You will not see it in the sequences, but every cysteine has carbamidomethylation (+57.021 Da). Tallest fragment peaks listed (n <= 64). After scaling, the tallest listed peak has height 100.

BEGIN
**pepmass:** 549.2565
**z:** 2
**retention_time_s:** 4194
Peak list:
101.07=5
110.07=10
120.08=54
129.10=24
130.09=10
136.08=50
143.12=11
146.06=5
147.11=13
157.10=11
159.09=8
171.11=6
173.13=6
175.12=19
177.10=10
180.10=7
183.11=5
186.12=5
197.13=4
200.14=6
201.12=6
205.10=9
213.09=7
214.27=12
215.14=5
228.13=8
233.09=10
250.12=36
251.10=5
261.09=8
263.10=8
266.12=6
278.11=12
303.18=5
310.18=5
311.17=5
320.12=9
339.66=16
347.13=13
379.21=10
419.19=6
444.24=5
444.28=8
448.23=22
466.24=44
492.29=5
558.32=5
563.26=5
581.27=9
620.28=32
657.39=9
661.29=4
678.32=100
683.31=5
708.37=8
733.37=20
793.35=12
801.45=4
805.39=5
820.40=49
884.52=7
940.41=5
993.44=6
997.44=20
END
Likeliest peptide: NYSIGDAMAR (high, 99%)
Mods: none | Monoisotopic mass: 1096.4971 Da | Explained intensity: 31% | Bonds covered: 6 of 9 | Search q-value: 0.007 | Precursor neutral mass: 1096.498 Da
Fragment assignments: 175.12 -> y1 +R, 448.23 -> y4 +AMA, 563.26 -> y5 +D, 620.28 -> y6 +G, 733.37 -> y7 +I, 820.40 -> y8 +S, 278.11 -> b2 +NY, 261.09 -> b2-NH3, 347.13 -> b3-H2O, 250.12 -> a2, 136.08 -> immonium Y

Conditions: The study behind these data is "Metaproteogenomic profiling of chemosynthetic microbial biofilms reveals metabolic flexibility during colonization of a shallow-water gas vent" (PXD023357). Recorded for this sample: organism: microbial mat metagenome (Epsilon- and Gammaproteobacteria); material: filamentous microbial biofilm; setting: shallow-water marine gas vent, about 3 m depth; extract: total protein, Laemmli buffer and urea, in-gel trypsin digest; method: label-free nanoLC-MS/MS, C18, Q Exactive HF, data-dependent acquisition. Enzymatic digestion was performed using trypsin.